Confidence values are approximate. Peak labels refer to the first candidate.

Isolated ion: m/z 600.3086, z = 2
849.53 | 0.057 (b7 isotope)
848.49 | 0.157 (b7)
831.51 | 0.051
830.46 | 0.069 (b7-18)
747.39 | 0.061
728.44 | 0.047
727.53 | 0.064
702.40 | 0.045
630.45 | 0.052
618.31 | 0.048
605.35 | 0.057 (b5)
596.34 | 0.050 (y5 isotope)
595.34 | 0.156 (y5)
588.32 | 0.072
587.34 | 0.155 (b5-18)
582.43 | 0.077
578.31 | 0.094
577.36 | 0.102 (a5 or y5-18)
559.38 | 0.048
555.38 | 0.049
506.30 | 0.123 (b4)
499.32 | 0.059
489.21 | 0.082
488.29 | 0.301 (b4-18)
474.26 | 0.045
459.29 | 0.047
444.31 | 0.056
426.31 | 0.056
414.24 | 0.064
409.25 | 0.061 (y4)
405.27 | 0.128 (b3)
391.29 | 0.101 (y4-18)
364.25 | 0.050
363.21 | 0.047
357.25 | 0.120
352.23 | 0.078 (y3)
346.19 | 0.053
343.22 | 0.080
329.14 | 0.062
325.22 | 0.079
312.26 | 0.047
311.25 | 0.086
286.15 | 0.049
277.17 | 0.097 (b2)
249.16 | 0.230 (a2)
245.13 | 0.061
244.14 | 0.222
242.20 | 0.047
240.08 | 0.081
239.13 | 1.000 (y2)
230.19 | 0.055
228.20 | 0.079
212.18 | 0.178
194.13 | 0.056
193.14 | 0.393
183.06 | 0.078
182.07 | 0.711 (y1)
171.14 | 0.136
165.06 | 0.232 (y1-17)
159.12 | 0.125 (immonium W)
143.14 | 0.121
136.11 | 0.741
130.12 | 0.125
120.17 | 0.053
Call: YIQTVWGLGY
Est. probability: 0.99
Lower-ranked matches: none close
Mods: none; Precursor error: +0.3 ppm; Intensity explained: 49%; Bonds covered: 8 of 9; Neutral mass: 1198.603 Da; Specificity: one end was not made by the enzyme

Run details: Protein digestion was performed with trypsin. Instrument = Orbitrap Fusion; fragmentation = HCD. Low-resolution MS/MS; allow 0.5 m/z on fragment masses.